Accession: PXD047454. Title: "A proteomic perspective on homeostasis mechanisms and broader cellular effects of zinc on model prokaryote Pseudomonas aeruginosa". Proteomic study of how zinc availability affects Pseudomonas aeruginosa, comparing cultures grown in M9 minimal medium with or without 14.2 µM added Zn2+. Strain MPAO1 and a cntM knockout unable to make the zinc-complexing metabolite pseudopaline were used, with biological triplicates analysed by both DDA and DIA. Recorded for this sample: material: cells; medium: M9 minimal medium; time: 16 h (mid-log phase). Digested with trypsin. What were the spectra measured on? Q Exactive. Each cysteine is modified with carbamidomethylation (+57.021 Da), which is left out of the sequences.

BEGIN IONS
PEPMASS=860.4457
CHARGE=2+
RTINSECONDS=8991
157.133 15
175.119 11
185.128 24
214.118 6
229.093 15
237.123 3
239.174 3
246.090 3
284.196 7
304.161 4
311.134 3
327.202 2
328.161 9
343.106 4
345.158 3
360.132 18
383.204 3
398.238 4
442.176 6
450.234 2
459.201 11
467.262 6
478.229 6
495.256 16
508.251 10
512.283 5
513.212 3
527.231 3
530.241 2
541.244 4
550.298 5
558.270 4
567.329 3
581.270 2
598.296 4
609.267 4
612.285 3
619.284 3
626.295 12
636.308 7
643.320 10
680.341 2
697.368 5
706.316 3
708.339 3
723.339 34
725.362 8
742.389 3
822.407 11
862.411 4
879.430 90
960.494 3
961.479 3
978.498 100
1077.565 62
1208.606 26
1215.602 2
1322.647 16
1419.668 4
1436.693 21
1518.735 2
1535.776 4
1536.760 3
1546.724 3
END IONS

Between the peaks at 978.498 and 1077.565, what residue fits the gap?
The spacing comes out at 99.067. That corresponds to valine (V), residue mass 99.068.

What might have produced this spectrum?
ALVNNMVVGVSQGFER (99%)

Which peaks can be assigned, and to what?
y(1) = 175.119, y(2) = 304.161, y(4) = 508.251, y(5) = 636.308, y(6) = 723.339, y(7) = 822.407, y(8) = 879.430, y(9) = 978.498, y(10) = 1077.565, y(11) = 1208.606, y(12) = 1322.647, y(13) = 1436.693, b(2) = 185.128, b(3) = 284.196, b(4) = 398.238, b(5) = 512.283, b(6) = 643.320, b(7) = 742.389, y(5)-NH3 = 619.284, y(6)-NH3 = 706.316, y(8)-NH3 = 862.411, y(9)-H2O = 960.494, y(9)-NH3 = 961.479, y(13)-NH3 = 1419.668, y(14)-NH3 = 1518.735, b(5)-NH3 = 495.256, b(6)-NH3 = 626.295, b(7)-NH3 = 725.362, a(2) = 157.133, int. VN = 214.118, int. NN = 229.093, int. NM = 246.090, int. LVN = 327.202, int. VNN = 328.161, int. NMV = 345.158, int. NNM = 360.132, int. VNNM = 459.201